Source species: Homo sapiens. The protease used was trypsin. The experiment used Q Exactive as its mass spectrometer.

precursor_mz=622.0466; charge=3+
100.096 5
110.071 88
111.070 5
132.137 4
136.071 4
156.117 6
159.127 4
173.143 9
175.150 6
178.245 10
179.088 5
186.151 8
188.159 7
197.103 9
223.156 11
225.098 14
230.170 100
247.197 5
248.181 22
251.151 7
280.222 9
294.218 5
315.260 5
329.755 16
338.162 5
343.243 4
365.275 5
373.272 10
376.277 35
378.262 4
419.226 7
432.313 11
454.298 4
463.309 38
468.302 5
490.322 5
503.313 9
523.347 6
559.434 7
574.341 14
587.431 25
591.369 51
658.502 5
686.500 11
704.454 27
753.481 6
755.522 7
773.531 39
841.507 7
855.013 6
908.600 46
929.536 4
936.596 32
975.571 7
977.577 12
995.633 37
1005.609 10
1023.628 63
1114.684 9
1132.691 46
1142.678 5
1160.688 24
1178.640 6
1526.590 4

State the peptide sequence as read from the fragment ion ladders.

The precursor ion (m/z 622.0466, charge 3+) has a neutral mass of 1863.118 Da.

y fragments, read from the C-terminus, starting with one water and one proton (19.018):
y1 376.277: +357.259 = K(+229.16)
y2 463.309: +87.032 = S
y3 591.369: +128.060 = Q
y4 704.454: +113.085 = L/I
y5 841.507: +137.053 = H
y? 1178.640: +337.133 = an unresolved gap
MH+ exceeds the last y ion by 685.49, corresponding to a gap that could be K(+229.16) + V, after taking off the terminal +229.16

The b ions, taken from the N-terminus, build up from a proton (1.007):
b1 587.431: +586.424 = K(+229.16) with the terminal +229.16
b2 686.500: +99.069 = V
b3 773.531: +87.031 = S
b4 936.596: +163.065 = Y
b5 1023.628: +87.032 = S
b6 1160.688: +137.060 = H

The peptide matched here is [TMT6plex]-K[TMT6plex]VSYSHIQSK[TMT6plex]; its mass is calculated as 1863.119 Da. These steps cannot tell L from I.

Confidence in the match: 0.99
Peak labels:
110.071 → imm. H
197.103 → int SH-28
223.156 → y2-18(2+)
225.098 → int SH
230.170 → tag ion
251.151 → int HI
294.218 → b1(2+)
376.277 → y1
378.262 → b3-18(2+)
463.309 → y2
503.313 → b5-18(2+)
559.434 → a1
574.341 → y3-17
587.431 → b1
591.369 → y3
658.502 → a2
686.500 → b2
704.454 → y4
755.522 → b3-18
773.531 → b3
841.507 → y5
908.600 → a4
936.596 → b4
995.633 → a5
1005.609 → b5-18
1023.628 → b5
1132.691 → a6
1142.678 → b6-18
1160.688 → b6
1178.640 → y8